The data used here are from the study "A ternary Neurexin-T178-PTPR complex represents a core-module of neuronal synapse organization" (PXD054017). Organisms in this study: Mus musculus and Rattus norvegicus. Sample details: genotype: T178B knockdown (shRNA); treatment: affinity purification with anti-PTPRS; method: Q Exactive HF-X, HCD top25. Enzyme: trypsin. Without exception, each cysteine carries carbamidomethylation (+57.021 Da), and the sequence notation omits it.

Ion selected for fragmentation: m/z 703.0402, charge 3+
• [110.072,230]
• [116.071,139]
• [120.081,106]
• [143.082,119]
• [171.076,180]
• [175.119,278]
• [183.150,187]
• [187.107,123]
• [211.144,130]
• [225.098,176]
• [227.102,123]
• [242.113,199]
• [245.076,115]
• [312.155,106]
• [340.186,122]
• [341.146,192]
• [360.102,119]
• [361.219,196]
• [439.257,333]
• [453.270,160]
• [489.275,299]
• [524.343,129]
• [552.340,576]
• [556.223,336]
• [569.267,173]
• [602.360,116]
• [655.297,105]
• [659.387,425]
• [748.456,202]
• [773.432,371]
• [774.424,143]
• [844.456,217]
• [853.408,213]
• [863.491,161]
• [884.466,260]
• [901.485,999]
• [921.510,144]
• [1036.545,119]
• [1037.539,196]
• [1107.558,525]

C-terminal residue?
R = arginine.

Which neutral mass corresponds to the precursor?
Take the m/z, subtract 1.00728, multiply what remains by 3, and you get 2106.099 Da.

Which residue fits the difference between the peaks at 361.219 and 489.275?
The gap comes to 128.056. The residue that fits is glutamine (Q), residue mass 128.059.

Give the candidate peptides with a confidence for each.
IPLEVPVDEDVGANGLQSVR, probability 99%

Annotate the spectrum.
y9 (901.485); b5 (552.340); b10 (1107.558); y6 (659.387); y7 (773.432); internal-PVDED (556.223); internal-PLEV (439.257); y4 (489.275); y1 (175.119); y9-NH3 (884.466); y8 (844.456); b7 (748.456); y3 (361.219); a2 (183.150); b8 (863.491); b4 (453.270); b2 (211.144); a5 (524.343); internal-SV (187.107); internal-PLE (340.186); internal-DED (360.102); y5 (602.360); internal-DE (245.076); internal-PVD (312.155); internal-PVDEDV (655.297)

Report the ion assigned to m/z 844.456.
Identity of m/z 844.456: y8 - the last 8 residues (ANGLQSVR), charge 1+.